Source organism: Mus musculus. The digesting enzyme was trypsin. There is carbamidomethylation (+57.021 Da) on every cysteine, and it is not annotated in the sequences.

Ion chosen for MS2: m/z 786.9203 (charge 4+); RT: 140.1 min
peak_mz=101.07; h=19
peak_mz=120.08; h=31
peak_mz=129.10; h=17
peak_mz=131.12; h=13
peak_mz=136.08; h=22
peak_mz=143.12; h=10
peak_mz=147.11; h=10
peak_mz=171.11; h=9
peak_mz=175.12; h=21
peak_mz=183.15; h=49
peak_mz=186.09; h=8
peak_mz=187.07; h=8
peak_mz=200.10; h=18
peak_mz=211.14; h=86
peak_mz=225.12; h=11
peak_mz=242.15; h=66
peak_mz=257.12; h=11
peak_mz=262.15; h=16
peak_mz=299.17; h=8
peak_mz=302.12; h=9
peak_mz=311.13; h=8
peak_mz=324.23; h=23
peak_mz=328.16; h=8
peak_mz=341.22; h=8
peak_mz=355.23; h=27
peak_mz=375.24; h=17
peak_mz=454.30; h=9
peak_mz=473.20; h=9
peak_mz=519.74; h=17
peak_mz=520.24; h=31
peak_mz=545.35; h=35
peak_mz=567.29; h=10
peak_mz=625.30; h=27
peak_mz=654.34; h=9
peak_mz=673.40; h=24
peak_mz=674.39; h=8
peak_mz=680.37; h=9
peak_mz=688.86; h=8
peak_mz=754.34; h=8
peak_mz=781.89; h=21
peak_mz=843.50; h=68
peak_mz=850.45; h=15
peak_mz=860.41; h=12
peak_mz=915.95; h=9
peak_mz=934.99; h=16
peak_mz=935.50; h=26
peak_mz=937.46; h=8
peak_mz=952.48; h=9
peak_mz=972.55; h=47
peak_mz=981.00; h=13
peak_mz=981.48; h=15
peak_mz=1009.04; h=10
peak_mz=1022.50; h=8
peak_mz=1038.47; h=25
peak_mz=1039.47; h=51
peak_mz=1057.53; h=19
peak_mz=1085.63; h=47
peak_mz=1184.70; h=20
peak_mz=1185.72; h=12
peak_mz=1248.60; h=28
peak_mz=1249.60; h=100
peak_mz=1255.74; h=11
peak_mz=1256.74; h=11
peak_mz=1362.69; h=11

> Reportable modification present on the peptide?
Nope.

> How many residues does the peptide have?
Residues: 31.

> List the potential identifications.
- LQLVGSGLHEAEAAGEAQQAVLEGLQGLLSR: 99%

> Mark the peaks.
175.12: y1; 262.15: y2; 375.24: y3; 545.35: y5; 673.40: y6; 843.50: y8; 972.55: y9; 1085.63: y10; 1184.70: y11; 1255.74: y12; 242.15: b2; 355.23: b3; 454.30: b4; 688.86: b14^2; 781.89: b16^2; 981.00: b20^2; 225.12: b2-17; 200.10: internal AAG; 299.17: internal QAV; 328.16: internal AQQ; 341.22: internal QLV; 101.07: immonium Q; 1256.74: y12+i

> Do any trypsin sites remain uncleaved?
Missed cleavages: none.

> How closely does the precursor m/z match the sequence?
The calculated m/z equals 786.9216; accordingly, the error equals -1.7 ppm.

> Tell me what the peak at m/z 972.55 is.
m/z 972.55 = y9; the last 9 residues (EGLQGLLSR), charge 1+.

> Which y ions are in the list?
y1, y2, y3, y5, y6, y8, y9, y10, y11 and y12.